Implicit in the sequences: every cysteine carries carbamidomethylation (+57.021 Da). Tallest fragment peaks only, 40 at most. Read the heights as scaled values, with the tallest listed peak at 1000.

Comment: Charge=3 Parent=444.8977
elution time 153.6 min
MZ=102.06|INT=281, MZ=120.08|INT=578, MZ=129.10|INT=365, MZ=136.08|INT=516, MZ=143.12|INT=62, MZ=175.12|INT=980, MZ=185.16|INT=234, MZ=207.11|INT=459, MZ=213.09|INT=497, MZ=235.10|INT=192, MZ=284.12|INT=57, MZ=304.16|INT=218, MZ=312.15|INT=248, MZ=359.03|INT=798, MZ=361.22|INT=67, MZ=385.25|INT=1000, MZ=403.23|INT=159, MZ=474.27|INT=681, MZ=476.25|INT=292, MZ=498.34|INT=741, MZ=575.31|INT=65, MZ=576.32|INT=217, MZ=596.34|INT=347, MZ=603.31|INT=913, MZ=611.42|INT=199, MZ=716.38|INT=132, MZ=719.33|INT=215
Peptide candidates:
1. AYAPDVLEAVER - 0.99
Modifications: none
Elemental formula: C59H93N15O20
Intensity explained: 49%
Cleavages seen: 6 of 11
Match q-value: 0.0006
Taxon: Pseudomonas putida
Measured neutral mass: 1331.671 Da
Peak annotations:
175.12: y1
304.16: y2
403.23: y3
474.27: y4
603.31: y5
235.10: b2
207.11: a2
213.09: internal PD
284.12: internal APD
312.15: internal PDV
102.06: immonium E
136.08: immonium Y

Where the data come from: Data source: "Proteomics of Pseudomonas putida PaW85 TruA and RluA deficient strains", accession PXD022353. The specimen is from Pseudomonas putida KT2440. Experimental condition: strain: PaW85 (KT2440 isogenic); material: whole cells; genotype: truA deletion; medium: M9 glucose + casamino acids; time: mid-log phase. Protease: trypsin. The experiment used LTQ Orbitrap XL as its mass spectrometer.